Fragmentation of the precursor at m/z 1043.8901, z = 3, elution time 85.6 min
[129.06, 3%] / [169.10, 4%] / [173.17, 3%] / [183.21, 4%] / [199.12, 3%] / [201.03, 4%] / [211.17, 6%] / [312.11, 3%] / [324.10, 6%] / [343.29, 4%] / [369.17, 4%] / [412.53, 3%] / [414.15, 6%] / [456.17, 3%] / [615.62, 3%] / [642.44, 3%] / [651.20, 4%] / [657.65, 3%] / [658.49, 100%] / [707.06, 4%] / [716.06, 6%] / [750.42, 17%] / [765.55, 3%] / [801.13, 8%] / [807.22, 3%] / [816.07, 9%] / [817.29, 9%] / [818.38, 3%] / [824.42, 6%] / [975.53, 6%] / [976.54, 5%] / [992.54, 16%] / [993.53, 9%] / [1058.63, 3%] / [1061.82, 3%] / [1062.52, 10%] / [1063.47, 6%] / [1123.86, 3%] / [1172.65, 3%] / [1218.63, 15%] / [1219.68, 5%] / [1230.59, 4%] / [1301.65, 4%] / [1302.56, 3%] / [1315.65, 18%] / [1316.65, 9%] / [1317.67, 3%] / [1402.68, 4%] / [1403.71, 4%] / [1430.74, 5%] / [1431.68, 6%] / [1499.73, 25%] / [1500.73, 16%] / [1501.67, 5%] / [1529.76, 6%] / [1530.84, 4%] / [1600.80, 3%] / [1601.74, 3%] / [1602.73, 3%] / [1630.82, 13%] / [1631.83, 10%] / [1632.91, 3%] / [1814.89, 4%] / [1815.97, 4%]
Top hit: SIISRLFGTSPAAEVTPSPPEPAPALEAPAR
P(correct): 99%
PTMs: none | Calculated monoisotopic mass: 3128.6506 Da | Mass error: -0.7 ppm | Explained intensity: 77% | Cleavages seen: 14 of 30 | From protein: Rab-like protein 6 (Rabl6, Q5U3K5) | Position in protein: 368-398 | Protein's organism: Mus musculus | Neutral mass: 3128.648 Da
Fragment matches:
[129.06, 3%] (none) / [169.10, 4%] (none) / [173.17, 3%] (a2) / [183.21, 4%] (none) / [199.12, 3%] (none) / [201.03, 4%] (b2) / [211.17, 6%] (none) / [312.11, 3%] (none) / [324.10, 6%] (none) / [343.29, 4%] (y3) / [369.17, 4%] (none) / [412.53, 3%] (none) / [414.15, 6%] (y4) / [456.17, 3%] (none) / [615.62, 3%] (none) / [642.44, 3%] (none) / [651.20, 4%] (none) / [657.65, 3%] (none) / [658.49, 100%] (y13 2+) / [707.06, 4%] (none) / [716.06, 6%] (b14 2+) / [750.42, 17%] (y15 2+) / [765.55, 3%] (b15 2+) / [801.13, 8%] (y16 2+) / [807.22, 3%] (none) / [816.07, 9%] (b16 2+) / [817.29, 9%] (none) / [818.38, 3%] (none) / [824.42, 6%] (y8) / [975.53, 6%] (b9) / [976.54, 5%] (b9 13C) / [992.54, 16%] (y10) / [993.53, 9%] (y10 13C) / [1058.63, 3%] (none) / [1061.82, 3%] (none) / [1062.52, 10%] (b10) / [1063.47, 6%] (b10 13C) / [1123.86, 3%] (none) / [1172.65, 3%] (none) / [1218.63, 15%] (y12) / [1219.68, 5%] (y12 13C) / [1230.59, 4%] (none) / [1301.65, 4%] (b13) / [1302.56, 3%] (b13 13C) / [1315.65, 18%] (y13) / [1316.65, 9%] (y13 13C) / [1317.67, 3%] (none) / [1402.68, 4%] (y14) / [1403.71, 4%] (none) / [1430.74, 5%] (b14) / [1431.68, 6%] (none) / [1499.73, 25%] (y15) / [1500.73, 16%] (y15 13C) / [1501.67, 5%] (none) / [1529.76, 6%] (b15) / [1530.84, 4%] (b15 13C) / [1600.80, 3%] (y16) / [1601.74, 3%] (y16 13C) / [1602.73, 3%] (none) / [1630.82, 13%] (b16) / [1631.83, 10%] (b16 13C) / [1632.91, 3%] (none) / [1814.89, 4%] (b18) / [1815.97, 4%] (b18 13C)

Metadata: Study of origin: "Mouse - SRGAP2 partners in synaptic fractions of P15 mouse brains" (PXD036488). The sample is from Mus musculus. Sample conditions: strain: Swiss; material: brain synaptic membrane fraction; time: postnatal day 15; extract: co-immunoprecipitation, on-bead tryptic digest. Digested with trypsin. Instrument = Orbitrap Fusion; fragmentation = HCD. The fragment scans are low resolution (about ±0.5 m/z).